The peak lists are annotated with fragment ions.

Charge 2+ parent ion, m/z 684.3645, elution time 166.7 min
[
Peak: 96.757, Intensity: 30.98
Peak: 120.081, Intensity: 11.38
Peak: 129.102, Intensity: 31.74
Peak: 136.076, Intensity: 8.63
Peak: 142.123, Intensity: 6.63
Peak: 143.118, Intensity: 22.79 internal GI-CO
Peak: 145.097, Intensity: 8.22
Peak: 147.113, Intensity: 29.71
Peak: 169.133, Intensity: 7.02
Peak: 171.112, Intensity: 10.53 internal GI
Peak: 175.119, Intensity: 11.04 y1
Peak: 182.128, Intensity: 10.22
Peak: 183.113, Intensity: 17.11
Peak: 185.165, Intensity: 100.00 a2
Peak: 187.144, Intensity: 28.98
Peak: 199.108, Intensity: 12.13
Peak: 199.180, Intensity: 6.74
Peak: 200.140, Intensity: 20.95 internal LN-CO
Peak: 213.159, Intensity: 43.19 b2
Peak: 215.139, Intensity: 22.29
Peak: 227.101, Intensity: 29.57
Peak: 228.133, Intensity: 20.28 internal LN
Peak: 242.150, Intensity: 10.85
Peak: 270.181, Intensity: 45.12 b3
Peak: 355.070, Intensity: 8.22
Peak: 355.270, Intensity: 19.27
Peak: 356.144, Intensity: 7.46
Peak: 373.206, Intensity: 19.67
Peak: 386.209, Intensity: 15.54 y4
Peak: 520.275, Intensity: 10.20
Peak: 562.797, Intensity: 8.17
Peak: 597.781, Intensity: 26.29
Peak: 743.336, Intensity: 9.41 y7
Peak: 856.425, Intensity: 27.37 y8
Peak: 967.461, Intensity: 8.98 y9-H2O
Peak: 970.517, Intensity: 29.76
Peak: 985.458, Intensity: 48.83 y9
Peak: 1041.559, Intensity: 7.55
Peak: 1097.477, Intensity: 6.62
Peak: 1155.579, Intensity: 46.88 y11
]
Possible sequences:
- IVGIELNNEGPGR | 99%
Mass error: -4.4 ppm; Matched intensity: 51%; From protein: DNA replication licensing factor MCM5 (TRIADDRAFT_50365, B3S0P8); Position in protein: 289-301; Precursor neutral mass: 1366.714 Da; Order taken from the database: I1-V2, N7-E9, G10-G12

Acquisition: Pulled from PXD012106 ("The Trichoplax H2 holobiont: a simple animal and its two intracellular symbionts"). Sampled organism(s): Trichoplax sp. H2. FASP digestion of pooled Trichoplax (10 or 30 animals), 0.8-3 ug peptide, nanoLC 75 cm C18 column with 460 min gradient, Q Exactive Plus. The sample: material: whole animals. The sample was digested using trypsin. Fragmentation used: HCD.